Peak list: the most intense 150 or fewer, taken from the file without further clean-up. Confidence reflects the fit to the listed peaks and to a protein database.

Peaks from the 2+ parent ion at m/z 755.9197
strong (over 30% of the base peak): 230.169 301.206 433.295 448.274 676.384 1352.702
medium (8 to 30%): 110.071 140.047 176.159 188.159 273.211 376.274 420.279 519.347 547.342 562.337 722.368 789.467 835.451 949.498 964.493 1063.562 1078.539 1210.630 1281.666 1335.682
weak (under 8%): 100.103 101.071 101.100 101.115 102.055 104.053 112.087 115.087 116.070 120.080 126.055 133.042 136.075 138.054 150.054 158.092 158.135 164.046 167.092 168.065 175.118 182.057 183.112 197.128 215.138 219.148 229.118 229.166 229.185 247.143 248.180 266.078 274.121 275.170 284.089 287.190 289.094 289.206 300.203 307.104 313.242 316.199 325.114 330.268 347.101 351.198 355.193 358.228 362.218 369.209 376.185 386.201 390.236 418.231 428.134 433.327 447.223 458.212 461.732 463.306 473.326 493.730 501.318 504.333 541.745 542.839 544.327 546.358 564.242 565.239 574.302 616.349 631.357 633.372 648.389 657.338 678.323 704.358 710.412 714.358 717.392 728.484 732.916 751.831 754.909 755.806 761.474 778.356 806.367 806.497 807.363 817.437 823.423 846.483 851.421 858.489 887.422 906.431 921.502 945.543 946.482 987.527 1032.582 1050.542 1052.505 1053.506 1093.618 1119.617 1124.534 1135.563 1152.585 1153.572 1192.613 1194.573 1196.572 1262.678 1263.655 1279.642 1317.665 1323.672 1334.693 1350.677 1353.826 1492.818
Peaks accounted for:
- 102.055: Imm-E
- 120.080: Imm-F
- 133.042: Imm-C(cam)
- 219.148: internal FV-CO
- 229.118: internal VE
- 230.169: intact tag
- 247.143: internal FV
- 273.211: a1
- 274.121: internal LC[+57.0215]
- 301.206: b1
- 347.101: internal C[+57.0215]EG
- 376.185: internal FVE
- 376.274: y1
- 418.231: y5++
- 420.279: a2
- 433.295: y2
- 448.274: b2
- 519.347: a3
- 544.327: y3-H2O
- 547.342: b3
- 562.337: y3
- 648.389: a4
- 676.384: b4
- 704.358: y4-H2O
- 722.368: y4
- 761.474: a5
- 789.467: b5
- 817.437: y5-H2O
- 835.451: y5
- 921.502: a6
- 946.482: y6-H2O
- 949.498: b6
- 964.493: y6
- 1050.542: a7
- 1063.562: y7
- 1078.539: b7
- 1135.563: b8
- 1192.613: y8-H2O
- 1210.630: y8
Putative peptide: [+229.1629]-AFVELC[+57.0215]EGK[+229.1629] [99%]
Mass error: -1.2 ppm
Intensity explained: 68%
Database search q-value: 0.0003
Neutral mass: 1509.825 Da

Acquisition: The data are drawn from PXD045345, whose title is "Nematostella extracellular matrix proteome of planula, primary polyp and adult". Species of origin: Nematostella vectensis. Conditions of this sample: material: decellularized mesoglea (extracellular matrix). The enzyme used for digestion was trypsin. The experiment used Q Exactive as its mass spectrometer.